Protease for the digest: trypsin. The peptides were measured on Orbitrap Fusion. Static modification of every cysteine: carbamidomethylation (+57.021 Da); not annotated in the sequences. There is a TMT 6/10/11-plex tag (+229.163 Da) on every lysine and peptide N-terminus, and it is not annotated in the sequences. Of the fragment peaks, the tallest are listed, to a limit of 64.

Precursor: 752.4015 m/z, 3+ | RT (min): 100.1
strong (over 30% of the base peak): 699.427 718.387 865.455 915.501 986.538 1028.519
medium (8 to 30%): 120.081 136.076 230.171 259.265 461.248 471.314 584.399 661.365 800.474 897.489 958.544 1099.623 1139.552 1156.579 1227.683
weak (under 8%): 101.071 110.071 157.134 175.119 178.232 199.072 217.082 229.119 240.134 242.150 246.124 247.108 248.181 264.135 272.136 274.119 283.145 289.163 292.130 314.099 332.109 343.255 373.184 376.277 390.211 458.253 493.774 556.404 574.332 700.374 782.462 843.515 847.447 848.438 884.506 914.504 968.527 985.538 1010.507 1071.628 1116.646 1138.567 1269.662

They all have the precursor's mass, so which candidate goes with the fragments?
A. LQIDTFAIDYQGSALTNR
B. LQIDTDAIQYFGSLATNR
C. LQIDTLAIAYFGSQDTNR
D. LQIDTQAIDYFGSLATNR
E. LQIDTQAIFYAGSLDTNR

B (LQIDTDAIQYFGSLATNR).

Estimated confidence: 99%
Ion assignments: [(101.071, "immonium Q"), (120.081, "immonium F"), (136.076, "immonium Y"), (175.119, "y1"), (199.072, "int(DT-H2O)"), (217.082, "int(DT)"), (229.119, "int(ID)"), (230.171, "whole tag"), (242.150, "int(QI)"), (264.135, "int(QY-CO)"), (272.136, "y2-NH3"), (289.163, "y2"), (292.130, "int(QY)"), (314.099, "int(DTD-H2O)"), (332.109, "int(DTD)"), (343.255, "b1"), (373.184, "y3-NH3"), (390.211, "y3"), (461.248, "y4"), (471.314, "b2"), (556.404, "a3"), (574.332, "y5"), (584.399, "b3"), (661.365, "y6"), (699.427, "b4"), (700.374, "y7-H2O"), (718.387, "y7"), (782.462, "b5-H2O"), (800.474, "b5"), (847.447, "y8-H2O"), (865.455, "y8"), (897.489, "b6-H2O"), (915.501, "b6"), (958.544, "a7"), (968.527, "b7-H2O"), (986.538, "b7"), (1010.507, "y9-H2O"), (1028.519, "y9"), (1071.628, "a8"), (1099.623, "b8"), (1138.567, "y10-H2O"), (1139.552, "y10-NH3"), (1156.579, "y10"), (1227.683, "b9"), (1269.662, "y11")]